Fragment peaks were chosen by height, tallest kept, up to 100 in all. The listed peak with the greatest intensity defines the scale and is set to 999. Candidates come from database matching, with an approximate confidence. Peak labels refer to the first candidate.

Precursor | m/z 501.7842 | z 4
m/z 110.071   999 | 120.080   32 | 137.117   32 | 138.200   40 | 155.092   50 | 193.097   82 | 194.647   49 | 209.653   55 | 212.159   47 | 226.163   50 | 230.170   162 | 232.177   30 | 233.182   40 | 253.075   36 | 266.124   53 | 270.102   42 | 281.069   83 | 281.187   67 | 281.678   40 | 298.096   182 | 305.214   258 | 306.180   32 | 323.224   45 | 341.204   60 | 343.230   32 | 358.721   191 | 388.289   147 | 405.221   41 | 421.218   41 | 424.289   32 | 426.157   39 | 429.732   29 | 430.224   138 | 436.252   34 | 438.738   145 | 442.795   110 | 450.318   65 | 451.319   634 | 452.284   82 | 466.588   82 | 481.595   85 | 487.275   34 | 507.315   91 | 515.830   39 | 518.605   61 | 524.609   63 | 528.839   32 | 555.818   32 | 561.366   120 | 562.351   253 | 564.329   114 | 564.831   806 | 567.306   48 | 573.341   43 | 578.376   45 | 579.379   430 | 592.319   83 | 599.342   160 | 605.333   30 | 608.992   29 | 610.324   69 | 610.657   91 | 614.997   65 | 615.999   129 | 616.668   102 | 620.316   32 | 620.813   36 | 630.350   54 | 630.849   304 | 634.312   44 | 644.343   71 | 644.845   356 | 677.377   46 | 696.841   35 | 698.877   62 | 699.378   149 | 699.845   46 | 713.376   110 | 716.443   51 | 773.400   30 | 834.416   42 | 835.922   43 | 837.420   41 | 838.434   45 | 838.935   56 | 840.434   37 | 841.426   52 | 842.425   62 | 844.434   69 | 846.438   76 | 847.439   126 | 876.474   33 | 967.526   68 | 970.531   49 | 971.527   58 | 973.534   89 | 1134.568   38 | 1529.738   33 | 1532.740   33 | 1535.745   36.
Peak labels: 451.319 [y_1 +K[TMTpro]], 226.163 [y_1++], 579.379 [y_2 +Q], 716.443 [y_3 +H], 358.721 [y_3++], 876.474 [y_4 +C[Carbamidomethyl]], 438.738 [y_4++], 452.284 [b_1 +[TMTpro]-F], 442.795 [b_2++ +K[TMTpro]], 507.315 [b_3++ +E], 564.831 [b_4++ +D], 644.845 [b_5++ +C[Carbamidomethyl]], 713.376 [b_6++ +H], 518.605 [b_7+++ +Q], 561.366 [y_2-H2O], 562.351 [y_2-NH3], 281.678 [y_2-NH3++], 430.224 [y_4-NH3++], 555.818 [b_4-H2O++], 424.289 [a_1], 266.124 [internal-HQ], 270.102 [internal-C[Carbamidomethyl]H-CO], 298.096 [internal-C[Carbamidomethyl]H], 426.157 [internal-C[Carbamidomethyl]HQ], 677.377 [internal-K[TMTpro]ED], 110.071 [imm. H], 120.080 [imm. F], 305.214 [intact tag]
Peptide candidates:
- [TMTpro]-FK[TMTpro]EDC[Carbamidomethyl]HQK[TMTpro] (confident)
Modifications: a TMTpro tag on the N-terminus, a TMTpro tag on K2, carbamidomethylation on C5 and a TMTpro tag on K8; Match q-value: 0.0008; Protein: CD81 antigen (CD81, P60033); Location: 186-193; Precursor neutral mass: 2003.108 Da

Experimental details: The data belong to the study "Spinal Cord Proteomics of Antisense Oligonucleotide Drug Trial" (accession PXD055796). The sample analysed here came from Homo sapiens. Recorded for this sample: run type: fraction series; material: spinal cord tissue; extract: high-pH reversed-phase peptide fraction; fraction: 06. Protease used: trypsin. Instrument: Orbitrap Astral, HCD.